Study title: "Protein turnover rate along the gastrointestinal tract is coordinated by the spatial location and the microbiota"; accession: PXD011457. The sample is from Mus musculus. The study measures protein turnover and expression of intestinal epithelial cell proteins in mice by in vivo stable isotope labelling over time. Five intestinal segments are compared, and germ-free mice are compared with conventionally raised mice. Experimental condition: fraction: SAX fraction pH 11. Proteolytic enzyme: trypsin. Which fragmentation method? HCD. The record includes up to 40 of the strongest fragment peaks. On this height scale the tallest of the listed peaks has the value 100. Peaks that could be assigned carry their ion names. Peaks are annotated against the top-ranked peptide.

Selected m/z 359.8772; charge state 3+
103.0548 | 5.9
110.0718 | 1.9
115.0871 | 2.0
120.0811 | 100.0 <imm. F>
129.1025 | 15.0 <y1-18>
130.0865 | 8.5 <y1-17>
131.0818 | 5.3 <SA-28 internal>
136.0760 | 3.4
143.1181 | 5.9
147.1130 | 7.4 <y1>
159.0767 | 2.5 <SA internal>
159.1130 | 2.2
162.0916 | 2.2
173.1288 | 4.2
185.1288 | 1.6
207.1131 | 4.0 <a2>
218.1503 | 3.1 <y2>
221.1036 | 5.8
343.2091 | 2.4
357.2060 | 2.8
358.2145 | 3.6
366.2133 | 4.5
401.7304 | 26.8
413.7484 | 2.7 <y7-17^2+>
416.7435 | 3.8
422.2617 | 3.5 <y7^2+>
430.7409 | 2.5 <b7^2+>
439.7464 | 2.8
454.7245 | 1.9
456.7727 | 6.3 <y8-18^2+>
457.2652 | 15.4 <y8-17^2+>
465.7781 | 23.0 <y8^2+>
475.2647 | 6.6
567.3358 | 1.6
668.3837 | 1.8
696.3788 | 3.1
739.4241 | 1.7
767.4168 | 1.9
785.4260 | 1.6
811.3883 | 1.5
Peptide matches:
* FSARIREAK [0.99]
PTMs: none | Chemical formula: C47H80N16O13 | Theoretical neutral mass: 1076.6091 Da | Precursor mass error: +0.6 ppm | Intensity explained: 66% | Backbone bonds with an ion: 4 of 8 | Protein match: Mitochondrial inner membrane protein OXA1L (Oxa1l, Q8BGA9) | Residues: 174-182 | Organism: Mus musculus | Neutral mass: 1076.610 Da